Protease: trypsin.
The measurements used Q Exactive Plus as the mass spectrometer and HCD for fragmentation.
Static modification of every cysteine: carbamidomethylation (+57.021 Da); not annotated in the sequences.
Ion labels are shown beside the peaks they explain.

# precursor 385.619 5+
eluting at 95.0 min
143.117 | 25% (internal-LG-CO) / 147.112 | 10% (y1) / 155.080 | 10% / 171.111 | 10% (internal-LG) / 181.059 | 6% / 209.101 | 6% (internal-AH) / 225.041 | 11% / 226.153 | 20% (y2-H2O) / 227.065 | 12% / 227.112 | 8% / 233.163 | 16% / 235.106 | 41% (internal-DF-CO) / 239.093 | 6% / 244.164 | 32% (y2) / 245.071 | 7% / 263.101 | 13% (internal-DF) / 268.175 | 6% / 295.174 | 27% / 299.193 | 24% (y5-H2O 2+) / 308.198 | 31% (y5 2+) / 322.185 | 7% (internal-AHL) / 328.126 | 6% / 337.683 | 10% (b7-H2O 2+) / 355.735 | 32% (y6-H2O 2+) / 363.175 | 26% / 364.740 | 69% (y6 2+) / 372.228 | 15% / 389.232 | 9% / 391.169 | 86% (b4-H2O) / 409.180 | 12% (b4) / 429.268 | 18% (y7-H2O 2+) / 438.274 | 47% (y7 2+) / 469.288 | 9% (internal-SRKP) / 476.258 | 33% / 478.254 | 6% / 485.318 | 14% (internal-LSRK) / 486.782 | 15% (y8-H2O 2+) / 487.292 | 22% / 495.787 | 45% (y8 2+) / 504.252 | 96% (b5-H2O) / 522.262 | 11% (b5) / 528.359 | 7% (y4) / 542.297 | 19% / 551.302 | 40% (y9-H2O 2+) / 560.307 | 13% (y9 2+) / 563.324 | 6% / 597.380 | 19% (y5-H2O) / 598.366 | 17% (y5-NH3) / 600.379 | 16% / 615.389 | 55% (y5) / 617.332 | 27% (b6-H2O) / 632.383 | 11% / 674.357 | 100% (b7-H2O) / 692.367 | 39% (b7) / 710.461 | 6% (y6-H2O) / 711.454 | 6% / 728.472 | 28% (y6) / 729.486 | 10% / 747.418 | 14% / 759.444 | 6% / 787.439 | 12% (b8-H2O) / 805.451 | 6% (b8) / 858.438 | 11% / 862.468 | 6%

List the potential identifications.
EAAHLLGLEDFLSRKPK
Estimated confidence: very strong

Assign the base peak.
m/z: 674.357 | Ion: b7-H2O | Description: the first 7 residues (EAAHLLG), charge 1+ after loss of water

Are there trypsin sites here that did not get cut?
1, after R14.

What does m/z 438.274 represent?
The annotation at m/z 438.274 is y7 2+, which stands for the last 7 residues (FLSRKPK), charge 2+.

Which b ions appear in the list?
b4, b5, b7 and b8.